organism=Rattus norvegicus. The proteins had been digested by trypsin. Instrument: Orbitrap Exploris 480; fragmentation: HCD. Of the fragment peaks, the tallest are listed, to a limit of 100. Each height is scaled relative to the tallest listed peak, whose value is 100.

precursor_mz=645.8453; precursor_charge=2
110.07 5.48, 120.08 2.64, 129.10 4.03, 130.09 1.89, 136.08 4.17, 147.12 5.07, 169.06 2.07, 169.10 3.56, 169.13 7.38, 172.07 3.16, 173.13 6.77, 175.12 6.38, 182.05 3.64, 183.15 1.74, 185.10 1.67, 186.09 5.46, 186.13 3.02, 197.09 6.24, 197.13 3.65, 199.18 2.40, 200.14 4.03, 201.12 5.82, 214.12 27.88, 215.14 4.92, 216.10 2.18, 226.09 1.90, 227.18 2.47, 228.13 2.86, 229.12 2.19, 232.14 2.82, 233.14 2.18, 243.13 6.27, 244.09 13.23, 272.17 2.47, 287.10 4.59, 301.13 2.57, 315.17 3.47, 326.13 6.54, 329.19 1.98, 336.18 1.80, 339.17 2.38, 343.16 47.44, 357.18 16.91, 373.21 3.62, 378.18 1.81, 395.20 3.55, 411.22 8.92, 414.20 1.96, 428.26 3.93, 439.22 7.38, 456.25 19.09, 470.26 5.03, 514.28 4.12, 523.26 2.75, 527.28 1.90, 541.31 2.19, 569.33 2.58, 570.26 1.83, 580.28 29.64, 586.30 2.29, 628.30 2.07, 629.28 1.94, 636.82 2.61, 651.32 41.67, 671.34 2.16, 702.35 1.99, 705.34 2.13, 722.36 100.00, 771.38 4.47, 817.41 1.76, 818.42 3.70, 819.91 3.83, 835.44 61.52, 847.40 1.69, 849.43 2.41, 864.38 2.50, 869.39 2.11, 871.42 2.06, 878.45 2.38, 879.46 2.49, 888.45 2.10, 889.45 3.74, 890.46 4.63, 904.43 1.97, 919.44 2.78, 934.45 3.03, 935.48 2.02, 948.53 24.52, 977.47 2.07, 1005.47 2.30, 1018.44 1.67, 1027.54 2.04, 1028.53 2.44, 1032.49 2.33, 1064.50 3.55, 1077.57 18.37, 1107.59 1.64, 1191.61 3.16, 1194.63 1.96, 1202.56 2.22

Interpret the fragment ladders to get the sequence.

For precursor m/z 645.8453 and charge 2+: neutral mass 1289.676 Da.

The y ladder begins at 19.018 (water plus a proton) and is read from the C-terminus:
y1 175.12: +156.10 = R
y2 232.14: +57.02 = G
y3 395.20: +163.06 = Y
y4 523.26: +128.06 = Q
y5 580.28: +57.02 = G
y6 651.32: +71.04 = A
y7 722.36: +71.04 = A
y8 835.44: +113.08 = L/I
y9 948.53: +113.09 = L/I
y10 1077.57: +129.04 = E
y11 1191.61: +114.04 = N
Interval from the last y ion to the full peptide (MH+): 99.07 = V

b fragments, read from the N-terminus, starting with one proton (1.007):
b2 214.12: +213.11 = possibly G + R, or N + V
b3 343.16: +129.04 = E
b4 456.25: +113.09 = L/I
b5 569.33: +113.08 = L/I

This spectrum was matched to VNELIAAGQYGR, which has a computed mass of 1289.673 Da. Note that the steps do not separate L from I.

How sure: 0.99
Peak identities:
m/z 175.12: y1+
m/z 186.09: GQ internal
m/z 197.09: b2-NH3+
m/z 214.12: b2+
m/z 232.14: y2+
m/z 243.13: EL internal
m/z 244.09: NE internal
m/z 315.17: a3+
m/z 326.13: b3-NH3+
m/z 339.17: NEL-H2O internal
m/z 343.16: b3+
m/z 357.18: NEL internal
m/z 378.18: y3-NH3+
m/z 395.20: y3+
m/z 439.22: b4-NH3+
m/z 456.25: b4+
m/z 470.26: NELI internal
m/z 523.26: y4+
m/z 569.33: b5+
m/z 580.28: y5+
m/z 651.32: y6+
m/z 722.36: y7+
m/z 818.42: y8-NH3+
m/z 835.44: y8+
m/z 879.46: b9-NH3+
m/z 948.53: y9+
m/z 1077.57: y10+
m/z 1191.61: y11+